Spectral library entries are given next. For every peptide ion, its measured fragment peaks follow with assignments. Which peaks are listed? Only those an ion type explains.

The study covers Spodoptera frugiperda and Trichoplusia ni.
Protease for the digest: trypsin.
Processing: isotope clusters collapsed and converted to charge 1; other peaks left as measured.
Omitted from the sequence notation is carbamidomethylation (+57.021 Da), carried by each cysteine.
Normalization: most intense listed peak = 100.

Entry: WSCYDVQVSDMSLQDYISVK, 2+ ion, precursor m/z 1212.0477
439.1280|100.0% internal-CYD, 1385.6611|82.7% y(12), 416.1350|80.2% b(3)-H2O, 333.2133|78.1% y(3), 133.0432|65.3% imm. C(cam), 159.0918|60.6% imm. W, 136.0758|54.1% imm. Y, 609.3615|49.8% y(5), 147.1129|45.9% y(1), 526.1592|42.6% internal-SCYD
248.0701|41.9% internal-SC, 296.1067|40.2% internal-CY-CO, 446.2971|33.4% y(4), 724.3906|31.3% y(6), 434.1489|30.6% b(3), 1595.7657|28.3% y(14)-NH3, 1484.7373|28.2% y(13), 129.1024|26.3% y(1)-H2O, 244.0932|25.0% internal-QD, 712.2360|24.0% b(5)
324.1003|22.8% internal-CY, 274.1190|22.3% b(2), 228.1342|22.2% internal-VQ, 279.1000|21.3% internal-YD, 130.0864|20.5% y(1)-NH3, 407.1571|19.4% internal-QDY, 811.3054|18.5% b(6), 538.1984|15.9% internal-CYDV
Chance of being right: 0.99